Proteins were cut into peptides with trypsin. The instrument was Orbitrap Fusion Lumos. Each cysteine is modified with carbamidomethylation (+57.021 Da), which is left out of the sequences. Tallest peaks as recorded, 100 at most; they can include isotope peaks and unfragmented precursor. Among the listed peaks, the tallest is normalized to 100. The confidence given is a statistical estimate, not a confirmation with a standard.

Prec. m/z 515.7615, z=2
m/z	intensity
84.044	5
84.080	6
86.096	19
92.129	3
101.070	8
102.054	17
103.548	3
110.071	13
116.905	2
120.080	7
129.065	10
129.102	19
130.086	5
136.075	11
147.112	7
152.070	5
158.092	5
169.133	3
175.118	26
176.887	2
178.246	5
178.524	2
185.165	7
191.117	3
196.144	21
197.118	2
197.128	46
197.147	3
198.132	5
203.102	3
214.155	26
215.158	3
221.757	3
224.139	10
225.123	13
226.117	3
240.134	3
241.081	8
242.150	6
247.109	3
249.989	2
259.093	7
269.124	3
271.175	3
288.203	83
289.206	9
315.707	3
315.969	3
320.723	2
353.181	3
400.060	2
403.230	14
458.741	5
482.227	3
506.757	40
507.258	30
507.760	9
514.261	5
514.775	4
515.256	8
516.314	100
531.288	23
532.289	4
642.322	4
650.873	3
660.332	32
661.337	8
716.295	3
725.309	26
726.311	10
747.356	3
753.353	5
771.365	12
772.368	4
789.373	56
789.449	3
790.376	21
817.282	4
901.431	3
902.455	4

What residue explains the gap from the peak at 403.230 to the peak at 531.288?
Between the peaks lies a gap of 128.058, matching glutamine (Q), for which the residue mass is 128.059.

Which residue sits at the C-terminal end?
Arginine, written R.

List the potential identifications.
QIEEQDIR
Confidence in the match: high, 99%

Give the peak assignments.
84.044: imm(E-18)
86.096: imm(L/I)
101.070: a1
102.054: imm(E)
158.092: y1-17
175.118: y1
214.155: a2
215.158: a2 isotope
224.139: b2-18
225.123: b2-17
241.081: int EE-18
242.150: b2
259.093: int EE
271.175: y2-17
288.203: y2
289.206: y2 isotope
353.181: b3-18
403.230: y3
482.227: b4-18
506.757: prec-18^2
507.258: prec-18^2 isotope
507.760: prec-18^2 2nd isotope
531.288: y4
532.289: y4 isotope
642.322: y5-18
660.332: y5
661.337: y5 isotope
725.309: b6-18
726.311: b6-18 isotope
771.365: y6-18
772.368: y6-18 isotope
789.373: y6
790.376: y6 isotope
902.455: y7